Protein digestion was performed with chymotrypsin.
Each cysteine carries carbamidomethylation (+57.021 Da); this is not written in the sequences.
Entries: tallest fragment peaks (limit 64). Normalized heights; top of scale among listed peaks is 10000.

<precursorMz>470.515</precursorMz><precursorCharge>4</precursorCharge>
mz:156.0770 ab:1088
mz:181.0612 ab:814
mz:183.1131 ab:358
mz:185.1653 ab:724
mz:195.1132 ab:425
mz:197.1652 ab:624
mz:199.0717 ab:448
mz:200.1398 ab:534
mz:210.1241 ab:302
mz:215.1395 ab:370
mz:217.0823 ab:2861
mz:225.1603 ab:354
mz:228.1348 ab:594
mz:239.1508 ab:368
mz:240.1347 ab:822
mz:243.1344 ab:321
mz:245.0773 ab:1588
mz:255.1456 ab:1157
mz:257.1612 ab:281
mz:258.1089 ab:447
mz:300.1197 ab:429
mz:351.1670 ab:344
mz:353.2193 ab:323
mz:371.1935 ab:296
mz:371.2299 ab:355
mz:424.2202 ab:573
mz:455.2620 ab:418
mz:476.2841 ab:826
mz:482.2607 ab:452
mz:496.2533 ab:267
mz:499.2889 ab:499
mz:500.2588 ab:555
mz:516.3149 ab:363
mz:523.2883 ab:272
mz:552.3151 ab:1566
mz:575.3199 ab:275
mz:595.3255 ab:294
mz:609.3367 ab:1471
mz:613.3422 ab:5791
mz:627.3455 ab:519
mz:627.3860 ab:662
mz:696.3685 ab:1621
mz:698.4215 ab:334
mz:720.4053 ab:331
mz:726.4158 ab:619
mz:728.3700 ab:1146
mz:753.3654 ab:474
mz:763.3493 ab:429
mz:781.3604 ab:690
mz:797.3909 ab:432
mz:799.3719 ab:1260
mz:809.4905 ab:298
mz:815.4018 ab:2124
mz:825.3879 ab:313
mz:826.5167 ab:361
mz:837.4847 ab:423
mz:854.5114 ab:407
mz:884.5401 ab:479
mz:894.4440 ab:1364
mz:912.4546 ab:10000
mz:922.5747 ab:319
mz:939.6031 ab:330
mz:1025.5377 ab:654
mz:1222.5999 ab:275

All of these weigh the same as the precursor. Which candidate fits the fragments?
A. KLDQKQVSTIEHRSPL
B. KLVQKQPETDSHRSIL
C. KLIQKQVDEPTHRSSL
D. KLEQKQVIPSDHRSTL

Select D (KLEQKQVIPSDHRSTL).

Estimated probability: 0.99
Assignments: 200.1398 = internal QV-CO, 215.1395 = y2-H2O, 225.1603 = b2-NH3, 228.1348 = internal QV, 243.1344 = internal LE, 257.1612 = internal QK, 258.1089 = internal EQ, 300.1197 = internal PSD, 353.2193 = b3-H2O, 371.1935 = internal LEQ, 371.2299 = b3, 476.2841 = y4, 482.2607 = b4-NH3, 499.2889 = b4, 613.3422 = y5, 627.3860 = b5, 728.3700 = y6, 797.3909 = y7-H2O, 815.4018 = y7, 826.5167 = a7, 837.4847 = b7-NH3, 854.5114 = b7, 894.4440 = y8-H2O, 912.4546 = y8, 1025.5377 = y9